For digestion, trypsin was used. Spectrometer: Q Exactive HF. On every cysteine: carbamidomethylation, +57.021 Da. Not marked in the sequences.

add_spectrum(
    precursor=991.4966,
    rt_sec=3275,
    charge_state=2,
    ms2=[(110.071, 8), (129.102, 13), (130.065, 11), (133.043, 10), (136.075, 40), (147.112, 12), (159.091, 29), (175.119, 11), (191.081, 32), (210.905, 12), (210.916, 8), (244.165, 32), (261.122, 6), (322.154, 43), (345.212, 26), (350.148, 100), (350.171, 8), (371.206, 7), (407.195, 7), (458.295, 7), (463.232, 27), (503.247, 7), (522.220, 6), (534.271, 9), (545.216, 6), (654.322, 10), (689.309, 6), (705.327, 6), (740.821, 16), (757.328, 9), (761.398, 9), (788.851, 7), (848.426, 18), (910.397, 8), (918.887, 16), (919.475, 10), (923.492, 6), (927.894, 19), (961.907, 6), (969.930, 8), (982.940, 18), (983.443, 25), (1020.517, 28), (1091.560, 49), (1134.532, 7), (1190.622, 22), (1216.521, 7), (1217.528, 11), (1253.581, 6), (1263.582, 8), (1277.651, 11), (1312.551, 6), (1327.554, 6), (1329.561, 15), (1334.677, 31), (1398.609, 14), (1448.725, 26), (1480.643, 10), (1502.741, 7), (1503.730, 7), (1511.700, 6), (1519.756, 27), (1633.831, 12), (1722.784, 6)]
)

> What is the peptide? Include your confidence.
1. YWLANGSVATASSSEITPK (99%)

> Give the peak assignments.
129.102  y1-H2O
136.075  Y immonium
147.112  y1
159.091  W immonium
244.165  y2
322.154  a2
345.212  y3
350.148  b2
371.206  int WLA
458.295  y4
463.232  b3
534.271  b4
705.327  b6
761.398  y7
848.426  y8
919.475  y9
1020.517  y10
1091.560  y11
1190.622  y12
1277.651  y13
1334.677  y14
1448.725  y15
1502.741  y16-NH3
1519.756  y16

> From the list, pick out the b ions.
b2, b3, b4 and b6.

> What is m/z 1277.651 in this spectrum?
The peak at m/z 1277.651 comes from y13, that is, the last 13 residues (SVATASSSEITPK), charge 1+.

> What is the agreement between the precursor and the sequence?
Referenced to the computed m/z of 991.4969, the error is -0.3 ppm.

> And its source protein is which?
Fascin (LOC116297236, A0A6P8I187, Actinia tenebrosa), residues 299 to 317.